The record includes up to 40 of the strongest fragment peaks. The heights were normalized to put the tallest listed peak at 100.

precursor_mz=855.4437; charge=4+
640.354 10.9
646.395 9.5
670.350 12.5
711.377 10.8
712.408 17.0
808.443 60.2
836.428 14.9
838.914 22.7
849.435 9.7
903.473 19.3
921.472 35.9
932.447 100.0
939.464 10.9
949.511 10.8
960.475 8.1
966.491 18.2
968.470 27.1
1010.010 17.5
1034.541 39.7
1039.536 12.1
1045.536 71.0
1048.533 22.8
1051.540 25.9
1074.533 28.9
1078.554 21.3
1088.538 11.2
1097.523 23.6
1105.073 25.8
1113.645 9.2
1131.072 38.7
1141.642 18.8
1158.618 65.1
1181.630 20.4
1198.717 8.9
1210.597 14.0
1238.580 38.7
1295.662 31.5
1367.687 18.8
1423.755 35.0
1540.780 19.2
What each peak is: y6 at 640.354 | b6 at 670.350 | y7 at 711.377 | y8 at 808.443 | y15 2+ at 838.914 | b24 3+ at 903.473 | b8 at 932.447 | y9 at 968.470 | y19 2+ at 1010.010 | b19-H2O 2+ at 1039.536 | b9 at 1045.536 | b19 2+ at 1048.533 | y20 2+ at 1074.533 | y10 at 1097.523 | b20 2+ at 1105.073 | y21 2+ at 1131.072 | b10 at 1158.618 | y11 at 1210.597
Candidate: RVVEDAFDLLLEAASLHSEILEC[Carbamidomethyl]PASHVAAR
Chance of being right: 0.90
Modifications: carbamidomethylation on C23
Backbone bonds with an ion: 14 of 30
Neutral mass: 3417.746 Da
Order taken from the database: R1-A6, F7-D8, A13-L16, H17-E19, S26-R31

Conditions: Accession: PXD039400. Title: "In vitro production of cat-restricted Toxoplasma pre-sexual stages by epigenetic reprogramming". The study's record names Homo sapiens and Toxoplasma gondii RH. The sample: strain: RH AP2XII-1 mAID / AP2XI-2 mAID; material: infected human foreskin fibroblast cells; genotype: AP2XII-1 and AP2XI-2 conditional double knockdown (auxin-inducible degron); treatment: indole-3-acetic acid (AP2 depletion); time: 48 h; medium: DMEM with 10% fetal bovine serum. The proteins were cleaved with trypsin. Instrument | Q Exactive HF.